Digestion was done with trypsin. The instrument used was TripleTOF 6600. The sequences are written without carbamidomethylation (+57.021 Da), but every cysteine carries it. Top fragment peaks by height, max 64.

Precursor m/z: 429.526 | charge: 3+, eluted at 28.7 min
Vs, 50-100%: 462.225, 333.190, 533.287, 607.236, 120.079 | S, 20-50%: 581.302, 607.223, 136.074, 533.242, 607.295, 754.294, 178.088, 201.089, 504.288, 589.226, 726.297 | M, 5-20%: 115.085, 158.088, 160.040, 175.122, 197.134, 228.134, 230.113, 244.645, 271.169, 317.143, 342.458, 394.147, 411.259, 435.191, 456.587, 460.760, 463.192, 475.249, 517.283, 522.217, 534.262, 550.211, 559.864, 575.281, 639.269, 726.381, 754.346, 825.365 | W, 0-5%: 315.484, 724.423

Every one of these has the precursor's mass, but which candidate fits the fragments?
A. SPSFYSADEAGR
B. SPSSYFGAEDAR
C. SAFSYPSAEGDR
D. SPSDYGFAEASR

Best fit: D
The b and y ion matches total 1 for A, 3 for B, 1 for C and 8 for D.

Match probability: 95%
Annotation: 120.079 (immonium F); 136.074 (immonium Y); 158.088 (y1-17); 175.122 (y1); 201.089 (internal AE); 333.190 (y3); 462.225 (y4); 522.217 (a5); 533.287 (y5); 550.211 (b5); 589.226 (b6-18); 607.236 (b6); 754.294 (b7); 825.365 (b8)